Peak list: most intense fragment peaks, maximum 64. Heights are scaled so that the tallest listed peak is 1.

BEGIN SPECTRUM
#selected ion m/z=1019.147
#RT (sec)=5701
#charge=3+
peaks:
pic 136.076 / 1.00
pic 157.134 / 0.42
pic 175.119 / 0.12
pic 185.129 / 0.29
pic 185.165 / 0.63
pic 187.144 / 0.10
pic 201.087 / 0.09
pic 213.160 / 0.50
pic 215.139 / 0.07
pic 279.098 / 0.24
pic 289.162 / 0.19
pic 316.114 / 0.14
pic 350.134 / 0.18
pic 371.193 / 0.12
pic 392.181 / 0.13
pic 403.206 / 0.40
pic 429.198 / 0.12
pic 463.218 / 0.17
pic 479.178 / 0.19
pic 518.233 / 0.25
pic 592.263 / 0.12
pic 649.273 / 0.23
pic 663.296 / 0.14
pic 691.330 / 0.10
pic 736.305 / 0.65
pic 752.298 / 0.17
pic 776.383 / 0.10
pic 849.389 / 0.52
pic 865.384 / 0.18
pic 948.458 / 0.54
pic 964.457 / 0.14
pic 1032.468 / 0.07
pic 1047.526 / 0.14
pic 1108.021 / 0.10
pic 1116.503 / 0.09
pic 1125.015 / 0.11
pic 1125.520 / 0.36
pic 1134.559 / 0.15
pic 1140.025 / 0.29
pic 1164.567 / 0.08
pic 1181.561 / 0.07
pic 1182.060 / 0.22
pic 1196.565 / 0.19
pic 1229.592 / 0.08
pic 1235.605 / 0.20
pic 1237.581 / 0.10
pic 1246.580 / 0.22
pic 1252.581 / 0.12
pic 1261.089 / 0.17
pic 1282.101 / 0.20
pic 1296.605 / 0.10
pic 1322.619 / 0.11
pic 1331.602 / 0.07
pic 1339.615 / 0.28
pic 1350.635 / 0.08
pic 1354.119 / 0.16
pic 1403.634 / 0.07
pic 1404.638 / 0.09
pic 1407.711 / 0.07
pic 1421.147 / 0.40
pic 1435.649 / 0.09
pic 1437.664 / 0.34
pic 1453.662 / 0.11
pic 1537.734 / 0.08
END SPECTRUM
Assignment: ALYDAELSQM[Oxidation]QTHISDTSVVLSMDNNR at M+1
Conf.: 0.90
Competing matches: none
Modified residues: oxidation on M10 | Calculated monoisotopic mass: 3053.4070 Da | Share of listed intensity explained: 71% | Cleavages seen: 19 of 26 | Residues whose order the peaks leave open: A1-L2, S8-I14
Ion assignments: 175.119 y1 +R | 289.162 y2 +N | 403.206 y3 +N | 518.233 y4 +D | 649.273 y5 +M | 736.305 y6 +S | 849.389 y7 +L | 948.458 y8 +V | 1047.526 y9 +V | 1134.559 y10 +S | 1235.605 y11 +T | 1350.635 y12 +D | 1437.664 y13 +S | 1140.025 y20²⁺ | 1196.565 y21²⁺ +L | 1261.089 y22²⁺ +E | 1296.605 y23²⁺ +A | 1354.119 y24²⁺ +D | 1435.649 y25²⁺ +Y | 185.129 b2 +AL | 463.218 b4 +YD | 663.296 b6 +AE | 776.383 b7 +L | 1108.021 y20-CH4SO²⁺ | 1164.567 y21-CH4SO²⁺ | 1252.581 y22-NH3²⁺ | 157.134 a2 | 185.165 int VL-CO | 201.087 int AE | 213.160 int VL | 279.098 int YD | 316.114 int DAE | 350.134 int YDA | 392.181 int LYD | 429.198 int DAEL | 479.178 int YDAE | 136.076 Y immonium

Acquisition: The sample was sourced from Homo sapiens. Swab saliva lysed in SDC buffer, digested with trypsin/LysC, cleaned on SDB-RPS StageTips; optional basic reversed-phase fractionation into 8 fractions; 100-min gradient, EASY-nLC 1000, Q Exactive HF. Sample conditions: material: saliva; clinical group: healthy; fraction: 8. Peptides were generated by digestion with trypsin. The method of fragmentation was HCD.